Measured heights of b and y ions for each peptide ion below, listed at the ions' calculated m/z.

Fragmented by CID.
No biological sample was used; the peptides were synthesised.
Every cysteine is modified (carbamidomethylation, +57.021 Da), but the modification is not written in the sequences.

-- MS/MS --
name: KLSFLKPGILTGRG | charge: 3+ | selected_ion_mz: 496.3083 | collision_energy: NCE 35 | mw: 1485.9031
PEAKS
242.186[6] = b2
289.162[3] = y3
385.730[19] = y8(2+)
390.210[11] = y4
449.777[8] = y9(2+)
476.287[3] = b4
503.294[13] = y5
506.319[2] = y10(2+)
549.358[1] = b10(2+)
579.853[10] = y11(2+)
589.371[7] = b5
616.378[3] = y6
623.369[64] = y12(2+)
673.399[6] = y7
679.911[100] = y13(2+)
717.466[9] = b6
770.452[35] = y8
898.547[2] = y9

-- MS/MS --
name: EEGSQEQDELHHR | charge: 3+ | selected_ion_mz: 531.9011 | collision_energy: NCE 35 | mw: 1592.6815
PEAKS
175.119[3] = y1
312.178[6] = y2
346.185[12] = y5(2+)
403.699[32] = y6(2+)
449.237[3] = y3
467.728[59] = y7(2+)
532.249[24] = y8(2+)
596.279[100] = y9(2+)
639.795[21] = y10(2+)
660.247[6] = b6
668.305[79] = y11(2+)
710.292[3] = b12(2+)
806.390[3] = y6

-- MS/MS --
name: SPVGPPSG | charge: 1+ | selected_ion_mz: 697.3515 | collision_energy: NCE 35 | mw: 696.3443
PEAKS
260.124[17] = y3
284.160[3] = b3
357.177[100] = y4
414.198[65] = y5
438.235[9] = b5
513.267[12] = y6
535.287[3] = b6
610.320[9] = y7
622.320[14] = b7

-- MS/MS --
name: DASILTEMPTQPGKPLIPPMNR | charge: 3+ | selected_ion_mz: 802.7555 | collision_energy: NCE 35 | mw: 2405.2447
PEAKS
274.103[2] = b3
307.658[7] = y5(2+)
387.187[6] = b4
420.202[1] = y3
420.742[1] = y7(2+)
469.268[13] = y8(2+)
500.271[11] = b5
517.255[4] = y4
533.315[3] = y9(2+)
561.826[2] = y10(2+)
601.319[9] = b6
610.353[85] = y11(2+)
614.308[61] = y5
674.382[9] = y12(2+)
724.906[8] = y13(2+)
727.392[13] = y6
730.362[19] = b7
735.369[13] = b14(2+)
773.432[98] = y14(2+)
783.895[7] = b15(2+)
838.952[75] = y15(2+)
840.476[21] = y7
861.402[25] = b8
896.979[25] = b17(2+)
903.474[43] = y16(2+)
937.529[34] = y8
945.506[5] = b18(2+)
953.997[100] = y17(2+)
958.455[6] = b9
994.032[4] = b19(2+)
1010.540[97] = y18(2+)
1059.503[4] = b10
1065.624[4] = y9
1067.082[5] = y19(2+)
1110.598[4] = y20(2+)
1116.574[5] = b21(2+)
1122.645[3] = y10
1146.116[2] = y21(2+)
1187.561[29] = b11
1219.698[1] = y11
1284.614[1] = b12
1469.730[6] = b14
1792.951[3] = b17

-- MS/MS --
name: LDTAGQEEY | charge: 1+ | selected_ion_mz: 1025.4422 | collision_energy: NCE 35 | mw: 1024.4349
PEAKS
401.203[1] = b4
440.166[4] = y3
568.225[19] = y4
586.283[25] = b6
625.246[13] = y5
696.284[14] = y6
715.326[46] = b7
797.331[29] = y7
844.368[100] = b8
912.358[2] = y8

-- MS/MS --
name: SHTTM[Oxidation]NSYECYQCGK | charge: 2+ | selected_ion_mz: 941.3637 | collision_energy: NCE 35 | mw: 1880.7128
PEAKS
326.146[25] = b3
364.165[38] = y3
427.194[8] = b4
492.223[25] = y4
574.229[17] = b5
614.224[4] = b10(2+)
655.287[38] = y5
688.272[25] = b6
728.271[12] = y11(2+)
759.785[8] = b12(2+)
775.304[17] = b7
778.794[4] = y12(2+)
815.317[100] = y6
829.318[38] = y13(2+)
868.311[8] = b14(2+)
897.848[42] = y14(2+)
944.360[4] = y7
1067.410[71] = b9
1107.423[71] = y8
1194.455[92] = y9
1227.441[21] = b10
1308.498[71] = y10
1390.504[33] = b11
1455.534[38] = y11
1518.562[54] = b12
1556.581[75] = y12
1657.629[71] = y13
1678.593[12] = b13
1735.615[4] = b14